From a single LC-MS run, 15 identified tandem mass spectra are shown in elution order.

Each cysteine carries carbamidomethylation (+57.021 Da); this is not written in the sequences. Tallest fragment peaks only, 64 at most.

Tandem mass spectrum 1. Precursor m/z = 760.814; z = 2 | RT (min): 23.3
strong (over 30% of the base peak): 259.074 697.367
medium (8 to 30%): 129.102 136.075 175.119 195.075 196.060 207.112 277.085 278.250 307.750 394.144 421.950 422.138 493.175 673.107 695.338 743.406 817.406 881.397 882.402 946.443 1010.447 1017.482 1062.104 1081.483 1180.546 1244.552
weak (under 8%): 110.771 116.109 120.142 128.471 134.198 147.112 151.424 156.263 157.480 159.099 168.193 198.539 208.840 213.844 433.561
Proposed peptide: EM(+15.99)YAEADAATM(+15.99)SAK [probable]
Mods: oxidation on M2 and oxidation on M11 | Bonds covered: 6 of 13 | Observed mass: 1519.613 Da
Identified fragments: 129.10 y1-H2O+, 136.08 imm. Y, 147.11 y1+, 259.07 b2-H2O+, 277.09 b2+, 422.14 b3-H2O+, 493.18 b4-H2O+, 695.34 y7+, 817.41 y9-CH4SO+, 881.40 y9+, 882.40 y9+ 13C, 946.44 y10-CH4SO+, 1010.45 y10+, 1017.48 y11-CH4SO+, 1081.48 y11+, 1180.55 y12-CH4SO+, 1244.55 y12+

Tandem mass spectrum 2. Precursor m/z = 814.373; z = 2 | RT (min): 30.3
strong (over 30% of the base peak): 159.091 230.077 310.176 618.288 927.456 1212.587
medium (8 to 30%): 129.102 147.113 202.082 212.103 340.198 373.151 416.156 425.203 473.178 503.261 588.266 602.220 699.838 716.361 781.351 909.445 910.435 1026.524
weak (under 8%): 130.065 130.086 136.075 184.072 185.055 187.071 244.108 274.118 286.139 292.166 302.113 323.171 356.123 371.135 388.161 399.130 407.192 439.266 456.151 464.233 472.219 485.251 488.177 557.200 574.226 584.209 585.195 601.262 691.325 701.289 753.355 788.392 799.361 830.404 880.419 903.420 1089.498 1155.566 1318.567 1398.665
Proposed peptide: NDWGEVPNKYDYK [confident]
Mods: none | Bonds covered: 11 of 12 | Observed mass: 1626.731 Da
Identified fragments: 129.10 y1-H2O+, 130.09 y1-NH3+, 136.08 imm. Y, 147.11 y1+, 159.09 imm. W, 187.07 internal GE, 202.08 a2+, 212.10 internal PN, 230.08 b2+, 244.11 internal WG, 274.12 internal DW-CO, 286.14 internal GEV, 292.17 y2-H2O+, 302.11 internal DW, 310.18 y2+, 340.20 internal PNK, 373.15 internal WGE, 388.16 a3+, 399.13 b3-NH3+, 407.19 y3-H2O+, 416.16 b3+, 425.20 y3+, 439.27 internal VPNK, 456.15 b4-NH3+, 464.23 y7++, 472.22 internal WGEV, 473.18 b4+, 488.18 internal DWGE, 503.26 internal PNKY, 574.23 a5+, 584.21 b5-H2O+, 585.20 b5-NH3+, 588.27 y4+, 602.22 b5+, 618.29 internal PNKYD, 691.33 y11-NH3++, 699.84 y11++, 701.29 b6+, 716.36 y5+, 781.35 internal PNKYDY, 830.40 y6+, 909.45 y7-H2O+, 910.44 y7-NH3+, 927.46 y7+, 1026.52 y8+, 1155.57 y9+, 1212.59 y10+, 1318.57 b11+, 1398.67 y11+

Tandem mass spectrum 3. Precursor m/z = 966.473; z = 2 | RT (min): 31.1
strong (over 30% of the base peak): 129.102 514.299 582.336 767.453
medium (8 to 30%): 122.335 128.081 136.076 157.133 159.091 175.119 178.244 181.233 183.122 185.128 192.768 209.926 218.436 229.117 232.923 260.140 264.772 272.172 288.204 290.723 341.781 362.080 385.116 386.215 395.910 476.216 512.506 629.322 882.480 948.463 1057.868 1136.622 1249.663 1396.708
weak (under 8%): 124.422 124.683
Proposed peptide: AITWM(+15.99)NGM(+15.99)IDGKPVNPR [probable]
Mods: oxidation on M5 and oxidation on M8 | Bonds covered: 7 of 16 | Observed mass: 1930.931 Da
Identified fragments: 157.13 a2+, 159.09 imm. W, 175.12 y1+, 185.13 b2+, 272.17 y2+, 386.22 y3+, 582.34 y5+, 767.45 y7+, 882.48 y8+, 1249.66 y12-CH4SO+, 1396.71 y13-CH4SO+

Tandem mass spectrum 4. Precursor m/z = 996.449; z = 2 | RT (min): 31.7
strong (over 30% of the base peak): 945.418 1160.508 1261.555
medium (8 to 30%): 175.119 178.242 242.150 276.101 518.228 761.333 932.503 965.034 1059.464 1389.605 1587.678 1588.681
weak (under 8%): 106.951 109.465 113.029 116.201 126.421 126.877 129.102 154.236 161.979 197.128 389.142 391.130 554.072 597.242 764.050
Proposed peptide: GAIVDM(+15.99)QTTNPSGWNNDR [confident]
Mods: oxidation on M6 | Bonds covered: 9 of 17 | Observed mass: 1990.883 Da
Identified fragments: 175.12 y1+, 242.15 b3+, 276.10 internal M(+15.99)Q, 391.13 internal DM(+15.99)Q, 518.23 y4+, 761.33 y6+, 945.42 y8+, 1059.46 y9+, 1160.51 y10+, 1261.56 y11+, 1389.61 y12+, 1587.68 y14-CH4SO+, 1588.68 y14-CH4SO+ 13C

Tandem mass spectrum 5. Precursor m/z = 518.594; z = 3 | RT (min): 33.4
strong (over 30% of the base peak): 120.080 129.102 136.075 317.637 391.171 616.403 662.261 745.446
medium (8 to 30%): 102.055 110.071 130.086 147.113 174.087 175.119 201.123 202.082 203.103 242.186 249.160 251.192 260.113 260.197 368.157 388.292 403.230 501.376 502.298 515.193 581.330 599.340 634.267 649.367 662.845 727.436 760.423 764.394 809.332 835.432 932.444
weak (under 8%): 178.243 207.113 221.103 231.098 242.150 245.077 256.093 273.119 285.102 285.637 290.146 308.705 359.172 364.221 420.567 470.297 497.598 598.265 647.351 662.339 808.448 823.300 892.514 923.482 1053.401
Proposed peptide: TEHM(+15.99)FFEDLKIK [confident]
Mods: oxidation on M4 | Bonds covered: 10 of 11 | Observed mass: 1552.760 Da
Identified fragments: 102.06 imm. E, 110.07 imm. H, 120.08 imm. F, 129.10 y1-H2O+, 130.09 y1-NH3+, 147.11 y1+, 203.10 a2+, 231.10 b2+, 242.19 y2-H2O+, 245.08 internal ED, 251.19 y4++, 260.20 y2+, 285.10 internal HM(+15.99), 308.71 y5++, 364.22 y6-H2O++, 368.16 b3+, 388.29 y3+, 470.30 internal DLKI, 501.38 y4+, 515.19 b4+, 598.27 b5-CH4SO+, 616.40 y5+, 634.27 a5+, 662.26 b5+, 662.34 y10++, 662.85 y10++ 13C, 727.44 y6-H2O+, 745.45 y6+, 809.33 b6+, 892.51 y7+, 1053.40 b8+

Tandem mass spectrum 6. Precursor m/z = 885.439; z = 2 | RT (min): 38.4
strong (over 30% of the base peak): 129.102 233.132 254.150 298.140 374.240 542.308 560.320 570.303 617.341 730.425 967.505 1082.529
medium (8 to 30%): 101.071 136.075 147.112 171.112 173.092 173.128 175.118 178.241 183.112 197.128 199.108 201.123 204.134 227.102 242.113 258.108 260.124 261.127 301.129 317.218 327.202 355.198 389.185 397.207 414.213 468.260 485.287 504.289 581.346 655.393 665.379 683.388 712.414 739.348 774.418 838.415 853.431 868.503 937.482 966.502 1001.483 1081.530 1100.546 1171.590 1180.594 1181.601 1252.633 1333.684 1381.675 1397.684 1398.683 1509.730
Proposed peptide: ISATPEAVYVM(+15.99)CTAIK [probable]
Mods: oxidation on M11 | Bonds covered: 8 of 15 | Observed mass: 1768.863 Da
Identified fragments: 129.10 y1-H2O+, 136.08 imm. Y, 147.11 y1+, 173.13 a2+, 183.11 b2-H2O+, 201.12 b2+, 254.15 b3-H2O+, 355.20 b4-H2O+, 739.35 y6+, 774.42 y7-CH4SO+, 838.42 y7+, 937.48 y8-CH4SO+, 1001.48 y8+, 1082.53 y9-H2O+, 1100.55 y9+, 1171.59 y10+, 1333.68 y12-CH4SO+, 1397.68 y12+, 1398.68 y12+ 13C
Probably mixed in: M(+15.99)LQEAVDSLFDNSRK/2 at m/z 884.93, with 261.13 b2+, 389.19 b3+, 504.29 y4+, 966.50 y8+, 1081.53 y9+, 1180.59 y10+

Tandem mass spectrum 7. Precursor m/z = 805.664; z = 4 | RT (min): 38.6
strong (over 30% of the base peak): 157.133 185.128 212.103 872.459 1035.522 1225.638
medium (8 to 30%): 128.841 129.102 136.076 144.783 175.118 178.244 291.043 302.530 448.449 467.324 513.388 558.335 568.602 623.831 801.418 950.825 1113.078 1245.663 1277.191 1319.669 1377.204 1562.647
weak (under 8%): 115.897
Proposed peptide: ALADPNSTPQTFGRPGHINPLYAQDNGVLR [probable]
Mods: none | Bonds covered: 10 of 29 | Observed mass: 3218.627 Da
Identified fragments: 136.08 imm. Y, 157.13 a2+, 175.12 y1+, 185.13 b2+, 212.10 internal PN, 558.34 y5+, 801.42 y7+, 872.46 y8+, 1035.52 y9+, 1113.08 y20++, 1225.64 y22++, 1245.66 y11+, 1319.67 y24++

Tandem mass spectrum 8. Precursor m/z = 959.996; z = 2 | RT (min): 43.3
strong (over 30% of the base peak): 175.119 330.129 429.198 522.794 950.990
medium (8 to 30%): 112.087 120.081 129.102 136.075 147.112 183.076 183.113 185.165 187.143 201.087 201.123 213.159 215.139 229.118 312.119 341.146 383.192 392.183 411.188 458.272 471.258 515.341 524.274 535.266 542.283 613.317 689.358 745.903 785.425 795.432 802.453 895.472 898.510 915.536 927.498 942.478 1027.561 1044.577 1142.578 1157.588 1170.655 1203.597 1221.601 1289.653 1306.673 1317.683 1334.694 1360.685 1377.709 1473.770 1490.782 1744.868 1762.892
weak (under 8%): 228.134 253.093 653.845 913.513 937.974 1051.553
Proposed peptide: EAEVIAFDELGTEAIRR [confident]
Mods: none | Bonds covered: 11 of 16 | Observed mass: 1917.977 Da
Identified fragments: 112.09 imm. R-NH3, 120.08 imm. F, 175.12 y1+, 183.08 b2-H2O+, 185.17 internal VI-CO, 201.09 b2+, 201.12 internal EV-CO, 213.16 internal VI, 229.12 internal EV, 312.12 b3-H2O+, 330.13 b3+, 411.19 b4-H2O+, 429.20 b4+, 458.27 y8++, 515.34 y4+, 522.79 y9++, 524.27 b5-H2O+, 542.28 b5+, 613.32 b6+, 653.85 y11++, 689.36 y12++, 745.90 y13++, 785.43 y7-NH3+, 795.43 y14++, 802.45 y7+, 895.47 y16++, 898.51 y8-NH3+, 915.54 y8+, 950.99 prec-H2O++, 1027.56 y9-NH3+, 1044.58 y9+, 1142.58 y10-NH3+, 1289.65 y11-NH3+, 1306.67 y11+, 1360.69 y12-NH3+, 1377.71 y12+, 1473.77 y13-NH3+, 1490.78 y13+, 1744.87 b16+

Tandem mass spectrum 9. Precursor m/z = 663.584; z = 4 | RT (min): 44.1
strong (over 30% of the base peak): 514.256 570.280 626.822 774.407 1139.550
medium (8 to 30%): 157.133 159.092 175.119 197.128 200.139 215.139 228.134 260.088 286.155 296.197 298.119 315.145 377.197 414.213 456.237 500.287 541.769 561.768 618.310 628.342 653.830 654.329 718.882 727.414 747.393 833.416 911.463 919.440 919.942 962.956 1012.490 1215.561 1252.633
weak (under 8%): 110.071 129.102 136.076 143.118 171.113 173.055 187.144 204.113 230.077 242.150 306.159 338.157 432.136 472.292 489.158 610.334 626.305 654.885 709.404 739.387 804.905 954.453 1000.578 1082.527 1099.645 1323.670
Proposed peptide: LTVWQVSGDGDGLAIGGNHFIHAMR [confident]
Mods: none | Bonds covered: 19 of 24 | Observed mass: 2650.307 Da
Identified fragments: 110.07 imm. H, 143.12 internal GL-CO, 159.09 imm. W, 171.11 internal GL, 173.06 internal GD, 175.12 y1+, 187.14 a2+, 197.13 b2-H2O+, 200.14 internal QV-CO, 215.14 b2+, 228.13 internal QV, 230.08 internal GDG, 242.15 internal GLA, 260.09 internal SGD, 286.16 internal VW, 296.20 b3-H2O+, 306.16 y2+, 315.15 internal WQ, 377.20 y3+, 414.21 internal VWQ, 456.24 y7++, 472.29 a4+, 500.29 b4+, 514.26 y4+, 541.77 y9++, 561.77 y10-NH3++, 570.28 y10++, 610.33 b5-H2O+, 618.31 y11-NH3++, 626.82 y11++, 628.34 b5+, 653.83 y12-NH3++, 654.33 y12-NH3++ 13C, 709.40 b6-H2O+, 718.88 y13++, 727.41 b6+, 747.39 y14++, 774.41 y6+, 804.91 y15++, 833.42 y16++, 911.46 y7+, 919.44 y18++, 919.94 y18++ 13C, 954.45 y19-NH3++, 962.96 y19++, 1012.49 y20++, 1082.53 y9+, 1139.55 y10+, 1215.56 b12+, 1252.63 y11+, 1323.67 y12+

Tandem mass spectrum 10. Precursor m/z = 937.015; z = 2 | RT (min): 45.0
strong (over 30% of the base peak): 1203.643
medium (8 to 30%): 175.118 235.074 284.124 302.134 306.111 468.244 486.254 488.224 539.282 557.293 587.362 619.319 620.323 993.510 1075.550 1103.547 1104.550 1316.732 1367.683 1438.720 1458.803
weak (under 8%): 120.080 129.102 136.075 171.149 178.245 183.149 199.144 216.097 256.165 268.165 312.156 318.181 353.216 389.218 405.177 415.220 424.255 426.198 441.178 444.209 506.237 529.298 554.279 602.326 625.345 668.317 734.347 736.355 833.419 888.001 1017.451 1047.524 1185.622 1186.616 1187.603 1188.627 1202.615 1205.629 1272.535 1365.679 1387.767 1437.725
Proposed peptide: DSVIAAIPIGYADGLNRK [probable]
Mods: none | Bonds covered: 7 of 17 | Observed mass: 1872.015 Da
Identified fragments: 129.10 y1-H2O+, 136.08 imm. Y, 256.17 internal IAA, 268.17 internal PIG, 284.12 b3-H2O+, 302.13 b3+, 353.22 internal AAIP, 415.22 b4+, 468.24 b5-H2O+, 486.25 b5+, 529.30 a6+, 539.28 b6-H2O+, 557.29 b6+, 587.36 y5+, 602.33 y11++, 993.51 y9+, 1186.62 y11-NH3+, 1203.64 y11+, 1316.73 y12+, 1387.77 y13+, 1458.80 y14+

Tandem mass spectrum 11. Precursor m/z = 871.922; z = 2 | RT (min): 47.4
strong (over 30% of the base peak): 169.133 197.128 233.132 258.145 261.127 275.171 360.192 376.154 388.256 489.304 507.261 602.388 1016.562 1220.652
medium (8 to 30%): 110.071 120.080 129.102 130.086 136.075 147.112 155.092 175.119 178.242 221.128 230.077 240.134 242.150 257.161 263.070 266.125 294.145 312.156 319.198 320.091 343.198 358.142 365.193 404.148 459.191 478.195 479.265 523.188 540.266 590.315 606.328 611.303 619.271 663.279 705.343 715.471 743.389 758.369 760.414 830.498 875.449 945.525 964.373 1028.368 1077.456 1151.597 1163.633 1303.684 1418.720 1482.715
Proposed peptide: M(+15.99)LDM(+15.99)GFADDILTIQK [confident]
Mods: oxidation on M1 and oxidation on M4 | Bonds covered: 13 of 14 | Observed mass: 1741.829 Da
Identified fragments: 120.08 imm. F, 129.10 y1-H2O+, 130.09 y1-NH3+, 147.11 y1+, 197.13 b2-CH4SO+, 233.13 a2+, 242.15 internal IQ, 257.16 y2-H2O+, 258.15 y2-NH3+, 261.13 b2+, 263.07 internal DM(+15.99), 275.17 y2+, 312.16 b3-CH4SO+, 320.09 internal DM(+15.99)G, 343.20 internal TIQ, 358.14 b3-H2O+, 376.15 b3+, 388.26 y3+, 459.19 b4-CH4SO+, 489.30 y4+, 523.19 b4+, 602.39 y5+, 663.28 b6-CH4SO+, 715.47 y6+, 830.50 y7+, 945.53 y8+, 964.37 b9-CH4SO+, 1016.56 y9+, 1028.37 b9+, 1077.46 b10-CH4SO+, 1163.63 y10+, 1220.65 y11+, 1303.68 y12-CH4SO+, 1418.72 y13-CH4SO+, 1482.72 y13+

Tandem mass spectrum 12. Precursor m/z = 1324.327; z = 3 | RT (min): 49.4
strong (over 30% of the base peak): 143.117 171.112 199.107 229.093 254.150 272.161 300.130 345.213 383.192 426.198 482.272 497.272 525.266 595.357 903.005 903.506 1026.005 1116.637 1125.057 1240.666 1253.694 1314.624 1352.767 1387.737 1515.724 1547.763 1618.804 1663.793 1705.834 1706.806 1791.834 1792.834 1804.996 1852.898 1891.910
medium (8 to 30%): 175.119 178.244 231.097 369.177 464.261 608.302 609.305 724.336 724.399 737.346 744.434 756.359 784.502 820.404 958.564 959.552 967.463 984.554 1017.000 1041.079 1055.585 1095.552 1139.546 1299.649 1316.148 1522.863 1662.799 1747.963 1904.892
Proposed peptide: NNALGVSQYGQM(+15.99)TAGSYMYIGPQGIVHGTTITVLNAAR selected as M+1 [probable]
Mods: oxidation on M12 | Bonds covered: 13 of 37 | Observed mass: 3969.959 Da (M+1 peak)
Identified fragments: 175.12 y1+, 229.09 b2+, 300.13 b3+, 744.43 y7+, 903.01 y18++, 903.51 y18++ 13C, 958.56 y9+, 959.55 y19++, 1041.08 y20++, 1116.64 y11+, 1253.69 y12+, 1352.77 y13+, 1522.86 y15+, 1747.96 y17+, 1805.00 y18+
Probably mixed in: GITEPTPTFSACFGQAFLELHPTK/2 at m/z 1325.15, with 171.11 b2+, 272.16 b3+, 345.21 y3+, 482.27 y4+, 595.36 y5+, 724.40 y6+, 984.55 y8+, 1055.59 y9+, 1240.67 y11+, 1387.74 y12+, 1547.76 y13+, 1618.80 y14+, 1705.83 y15+, 1852.90 y16+

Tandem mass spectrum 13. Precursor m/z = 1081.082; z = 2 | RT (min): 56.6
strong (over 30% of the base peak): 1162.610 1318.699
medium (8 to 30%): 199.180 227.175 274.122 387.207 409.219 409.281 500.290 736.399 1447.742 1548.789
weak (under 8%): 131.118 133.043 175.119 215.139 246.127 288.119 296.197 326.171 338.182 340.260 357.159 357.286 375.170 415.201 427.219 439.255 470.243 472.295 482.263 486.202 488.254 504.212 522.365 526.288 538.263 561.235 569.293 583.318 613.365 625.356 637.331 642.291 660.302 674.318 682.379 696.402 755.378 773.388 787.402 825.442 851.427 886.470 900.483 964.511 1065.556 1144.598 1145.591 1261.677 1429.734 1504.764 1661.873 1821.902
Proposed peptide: LIICITEGVPTLDVVEAYR [confident]
Mods: only the fixed ones | Bonds covered: 17 of 18 | Observed mass: 2160.149 Da
Identified fragments: 133.04 imm. C(cam), 175.12 y1+, 199.18 a2+, 215.14 internal IT, 227.18 b2+, 246.13 internal IC-CO, 274.12 internal IC, 288.12 internal TEG, 338.18 y2+, 340.26 b3+, 357.16 internal CIT-H2O, 375.17 internal CIT, 387.21 internal IIC, 409.22 y3+, 427.22 internal PTLD, 472.30 a4+, 488.25 internal ICIT, 500.29 b4+, 504.21 internal CITE, 526.29 internal PTLDV, 538.26 y4+, 625.36 internal PTLDVV, 637.33 y5+, 736.40 y6+, 851.43 y7+, 900.48 b8+, 964.51 y8+, 1065.56 y9+, 1144.60 y10-H2O+, 1145.59 y10-NH3+, 1162.61 y10+, 1261.68 y11+, 1318.70 y12+, 1429.73 y13-H2O+, 1447.74 y13+, 1548.79 y14+, 1661.87 y15+, 1821.90 y16+

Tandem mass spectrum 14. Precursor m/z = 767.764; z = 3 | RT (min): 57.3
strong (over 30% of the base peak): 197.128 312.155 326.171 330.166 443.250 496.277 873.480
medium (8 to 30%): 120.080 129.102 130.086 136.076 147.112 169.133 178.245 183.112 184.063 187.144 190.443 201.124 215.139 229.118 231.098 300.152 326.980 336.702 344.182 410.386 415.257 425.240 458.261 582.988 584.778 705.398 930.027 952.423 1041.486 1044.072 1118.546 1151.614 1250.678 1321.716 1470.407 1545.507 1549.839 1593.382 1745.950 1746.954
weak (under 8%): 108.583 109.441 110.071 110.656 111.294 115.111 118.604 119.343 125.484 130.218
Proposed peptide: ITEVIPVDLAVEQMKEFIVK [probable]
Mods: none | Bonds covered: 9 of 19 | Observed mass: 2300.270 Da
Identified fragments: 120.08 imm. F, 129.10 y1-H2O+, 130.09 y1-NH3+, 147.11 y1+, 187.14 a2+, 197.13 b2-H2O+, 201.12 internal EV-CO, 215.14 b2+, 229.12 internal EV, 231.10 internal TE, 312.16 internal PVD, 326.17 b3-H2O+, 330.17 internal TEV, 344.18 b3+, 415.26 a4+, 425.24 b4-H2O+, 443.25 b4+, 496.28 internal PVDLA, 873.48 y15++, 930.03 y16++, 1044.07 y18++, 1151.61 y9+, 1250.68 y10+, 1321.72 y11+, 1549.84 y13+, 1745.95 y15+, 1746.95 y15+ 13C

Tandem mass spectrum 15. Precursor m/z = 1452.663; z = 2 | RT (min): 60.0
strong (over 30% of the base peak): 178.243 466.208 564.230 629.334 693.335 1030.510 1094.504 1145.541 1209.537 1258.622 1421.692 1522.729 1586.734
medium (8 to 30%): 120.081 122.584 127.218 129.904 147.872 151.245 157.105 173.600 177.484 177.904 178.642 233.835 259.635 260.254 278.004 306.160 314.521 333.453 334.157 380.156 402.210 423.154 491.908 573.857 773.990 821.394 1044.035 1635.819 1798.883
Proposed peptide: FWM(+15.99)TFGQQYLTYLDCIQNLGM(+15.99)SR [probable]
Mods: oxidation on M3 and oxidation on M21 | Bonds covered: 7 of 22 | Observed mass: 2903.311 Da
Identified fragments: 120.08 imm. F, 306.16 a2+, 334.16 b2+, 402.21 y4-CH4SO+, 466.21 y4+, 564.23 b4-H2O+, 629.33 y6-CH4SO+, 693.34 y6+, 821.39 y7+, 1030.51 y9-CH4SO+, 1094.50 y9+, 1145.54 y10-CH4SO+, 1209.54 y10+, 1258.62 y11-CH4SO+, 1421.69 y12-CH4SO+, 1522.73 y13-CH4SO+, 1586.73 y13+, 1635.82 y14-CH4SO+, 1798.88 y15-CH4SO+

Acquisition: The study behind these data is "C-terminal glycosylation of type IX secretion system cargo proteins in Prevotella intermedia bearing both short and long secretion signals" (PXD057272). Origin (species): Prevotella intermedia ATCC 25611 = DSM 20706. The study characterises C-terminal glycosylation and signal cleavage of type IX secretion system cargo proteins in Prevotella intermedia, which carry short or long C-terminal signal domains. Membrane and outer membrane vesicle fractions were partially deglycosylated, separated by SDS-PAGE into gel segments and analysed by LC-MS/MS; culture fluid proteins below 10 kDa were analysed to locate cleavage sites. Experimental condition: strain: ATCC 25611; medium: brain-heart infusion and tryptic soy broth with hemin, vitamin K and cysteine; time: 24 h growth. Digestion was done with trypsin. Instrument | Orbitrap Fusion Lumos.